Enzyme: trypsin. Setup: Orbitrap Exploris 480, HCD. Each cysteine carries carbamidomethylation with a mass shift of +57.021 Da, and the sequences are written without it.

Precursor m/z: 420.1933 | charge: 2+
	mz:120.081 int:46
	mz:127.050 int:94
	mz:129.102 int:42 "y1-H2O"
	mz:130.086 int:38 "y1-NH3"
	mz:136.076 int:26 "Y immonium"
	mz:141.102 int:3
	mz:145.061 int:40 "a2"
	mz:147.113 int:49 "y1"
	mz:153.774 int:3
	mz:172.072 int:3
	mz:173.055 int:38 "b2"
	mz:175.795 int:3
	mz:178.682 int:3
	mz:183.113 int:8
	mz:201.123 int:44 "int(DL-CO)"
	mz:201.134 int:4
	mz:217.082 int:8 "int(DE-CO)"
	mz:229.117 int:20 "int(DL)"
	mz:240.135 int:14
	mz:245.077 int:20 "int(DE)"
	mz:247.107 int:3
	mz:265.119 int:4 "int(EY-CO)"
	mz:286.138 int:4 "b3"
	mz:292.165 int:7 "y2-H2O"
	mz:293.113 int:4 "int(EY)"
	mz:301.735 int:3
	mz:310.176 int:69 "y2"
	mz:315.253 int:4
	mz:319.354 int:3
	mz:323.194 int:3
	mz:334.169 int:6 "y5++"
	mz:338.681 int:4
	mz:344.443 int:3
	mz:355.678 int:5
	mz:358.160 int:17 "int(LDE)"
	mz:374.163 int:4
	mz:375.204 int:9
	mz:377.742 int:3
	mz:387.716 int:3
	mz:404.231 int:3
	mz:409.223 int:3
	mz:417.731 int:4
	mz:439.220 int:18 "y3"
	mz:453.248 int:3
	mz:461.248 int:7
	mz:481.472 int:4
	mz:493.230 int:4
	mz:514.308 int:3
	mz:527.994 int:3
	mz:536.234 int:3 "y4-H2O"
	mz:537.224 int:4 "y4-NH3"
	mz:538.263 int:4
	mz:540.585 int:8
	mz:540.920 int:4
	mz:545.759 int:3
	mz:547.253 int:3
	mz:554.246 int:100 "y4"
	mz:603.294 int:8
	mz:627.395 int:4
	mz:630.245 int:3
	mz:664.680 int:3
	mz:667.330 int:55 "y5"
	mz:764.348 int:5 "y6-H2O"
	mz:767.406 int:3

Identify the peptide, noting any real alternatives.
{"GDLDEYK": 0.98}